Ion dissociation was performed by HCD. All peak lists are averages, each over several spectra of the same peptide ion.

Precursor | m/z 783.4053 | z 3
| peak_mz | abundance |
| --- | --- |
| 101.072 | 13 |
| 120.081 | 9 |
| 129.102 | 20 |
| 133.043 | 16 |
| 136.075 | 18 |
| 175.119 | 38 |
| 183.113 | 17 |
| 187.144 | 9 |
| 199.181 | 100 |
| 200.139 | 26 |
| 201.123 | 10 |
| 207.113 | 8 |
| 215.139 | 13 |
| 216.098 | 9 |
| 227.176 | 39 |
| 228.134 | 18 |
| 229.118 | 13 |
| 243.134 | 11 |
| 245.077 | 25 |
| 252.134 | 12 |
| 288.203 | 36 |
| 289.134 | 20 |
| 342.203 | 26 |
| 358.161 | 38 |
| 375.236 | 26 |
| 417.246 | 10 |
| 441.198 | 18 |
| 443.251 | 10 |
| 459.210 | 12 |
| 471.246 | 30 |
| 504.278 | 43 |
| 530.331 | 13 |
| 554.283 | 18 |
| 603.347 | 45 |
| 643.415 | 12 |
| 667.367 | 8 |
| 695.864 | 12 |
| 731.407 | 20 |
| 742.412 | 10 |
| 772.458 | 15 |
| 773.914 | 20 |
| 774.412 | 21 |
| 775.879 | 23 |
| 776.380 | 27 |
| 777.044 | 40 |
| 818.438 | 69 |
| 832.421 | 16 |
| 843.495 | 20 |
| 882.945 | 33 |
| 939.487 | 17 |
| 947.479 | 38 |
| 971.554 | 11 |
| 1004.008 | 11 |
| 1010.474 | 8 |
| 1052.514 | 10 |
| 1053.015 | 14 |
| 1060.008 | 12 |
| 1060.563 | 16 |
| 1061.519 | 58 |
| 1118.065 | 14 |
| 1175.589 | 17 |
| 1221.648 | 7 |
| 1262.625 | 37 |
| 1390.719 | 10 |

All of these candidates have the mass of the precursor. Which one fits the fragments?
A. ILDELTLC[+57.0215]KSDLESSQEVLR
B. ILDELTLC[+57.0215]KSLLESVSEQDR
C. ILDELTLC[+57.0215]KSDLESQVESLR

Choose C, ILDELTLC[+57.0215]KSDLESQVESLR. Matching b and y ions: 20 for A, 15 for B and 23 for C.

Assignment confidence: 0.99
Assigned peaks:
199.181: a2
818.438: y7
1061.519: y18++
603.347: y5
504.278: y4
227.176: b2
947.479: y8
175.119: y1
358.161: int(LDE)
1262.625: y11
288.203: y2
882.945: y15++
471.246: b4
776.380: y13++ M+1
342.203: b3
375.236: y3
200.139: int(QV-CO)
245.077: int(DE)
775.879: y13++
731.407: y6
289.134: int(C[+57.0215]K)
228.134: int(QV)
183.113: int(SL-H2O)
939.487: y16++
1175.589: y10
832.421: y14++
133.043: immonium C(cam)
1060.563: y9
1053.015: y18-NH3++
1118.065: y19++
101.072: immonium Q
229.118: int(LD)
215.139: int(LT)
459.210: int(DELT)
695.864: y12++
243.134: int(EL)
1004.008: y17++
1052.514: y18-H2O++
1390.719: y12
443.251: a4
201.123: int(SL)
216.098: int(SQ)
187.144: int(LT-CO)
667.367: b6-H2O